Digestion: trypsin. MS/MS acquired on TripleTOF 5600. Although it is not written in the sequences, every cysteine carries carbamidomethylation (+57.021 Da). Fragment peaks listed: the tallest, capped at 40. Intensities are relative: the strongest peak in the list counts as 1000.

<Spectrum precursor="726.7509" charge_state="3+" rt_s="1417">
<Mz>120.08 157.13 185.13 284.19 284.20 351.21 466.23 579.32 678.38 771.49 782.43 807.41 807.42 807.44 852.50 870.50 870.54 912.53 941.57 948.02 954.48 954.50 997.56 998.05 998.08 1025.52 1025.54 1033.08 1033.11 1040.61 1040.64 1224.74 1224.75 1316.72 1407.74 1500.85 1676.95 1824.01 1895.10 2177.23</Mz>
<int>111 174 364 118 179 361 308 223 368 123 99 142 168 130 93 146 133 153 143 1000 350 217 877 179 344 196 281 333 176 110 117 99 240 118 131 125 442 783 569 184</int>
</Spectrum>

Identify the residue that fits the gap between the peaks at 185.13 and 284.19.
The separation is 99.06, consistent with valine (V) at residue mass 99.07.

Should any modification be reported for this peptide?
The answer is no.

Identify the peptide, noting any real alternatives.
1) IAVAFIRPVSVAFEVIDGFK [0.99]

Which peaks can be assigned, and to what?
imm(F)	120.08
a2	157.13
b2	185.13
b3	284.19
y3	351.21
y4	466.23
y5	579.32
y6	678.38
b7	771.49
y14++	782.43
y7	807.42
y17++	948.02
y8	954.50
y18++	997.56
y9	1025.52
y19++	1033.08
b12	1224.74
y13	1407.74
b14	1500.85
y15	1676.95
y16	1824.01

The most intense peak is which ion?
m/z: 948.02 | Ion: y17++ | Description: the last 17 residues (AFIRPVSVAFEVIDGFK), charge 2+

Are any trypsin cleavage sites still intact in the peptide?
None were missed.